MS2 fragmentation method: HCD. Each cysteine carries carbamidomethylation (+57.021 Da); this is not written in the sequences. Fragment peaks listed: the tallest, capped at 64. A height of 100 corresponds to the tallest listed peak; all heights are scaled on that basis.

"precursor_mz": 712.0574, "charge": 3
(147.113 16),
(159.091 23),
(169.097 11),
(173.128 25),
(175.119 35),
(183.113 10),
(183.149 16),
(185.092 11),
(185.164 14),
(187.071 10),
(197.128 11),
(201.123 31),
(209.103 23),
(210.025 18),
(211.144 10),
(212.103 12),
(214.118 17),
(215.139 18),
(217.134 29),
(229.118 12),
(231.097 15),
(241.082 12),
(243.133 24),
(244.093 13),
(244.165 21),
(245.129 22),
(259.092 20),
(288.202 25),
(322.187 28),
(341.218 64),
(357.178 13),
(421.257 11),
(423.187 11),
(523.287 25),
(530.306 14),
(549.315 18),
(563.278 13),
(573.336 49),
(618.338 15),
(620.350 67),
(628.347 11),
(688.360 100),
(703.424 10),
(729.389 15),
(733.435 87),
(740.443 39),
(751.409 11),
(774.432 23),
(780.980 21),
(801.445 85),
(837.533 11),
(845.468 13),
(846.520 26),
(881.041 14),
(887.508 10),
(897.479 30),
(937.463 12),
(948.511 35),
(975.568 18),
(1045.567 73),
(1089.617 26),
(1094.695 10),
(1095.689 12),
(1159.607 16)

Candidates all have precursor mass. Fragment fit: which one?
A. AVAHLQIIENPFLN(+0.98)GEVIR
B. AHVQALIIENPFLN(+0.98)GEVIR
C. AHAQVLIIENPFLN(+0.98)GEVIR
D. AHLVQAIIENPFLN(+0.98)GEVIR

D

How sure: 99%
What each peak is:
ion	m/z
y1	175.119
internal GE	187.071
internal LN(+0.98)-28	201.123
b2	209.103
internal NP	212.103
internal IE-28	215.139
internal PF-28	217.134
internal LN(+0.98)	229.118
internal IE	243.133
internal EN	244.093
internal PF	245.129
y2	288.202
b3	322.187
internal LVQ	341.218
internal IEN	357.178
b4	421.257
y9(2+)	523.287
b5	549.315
y5	573.336
b6	620.350
y6	688.360
b7	733.435
y7	801.445
b8	846.520
y8	948.511
b9	975.568
y9	1045.567
b10	1089.617
y10	1159.607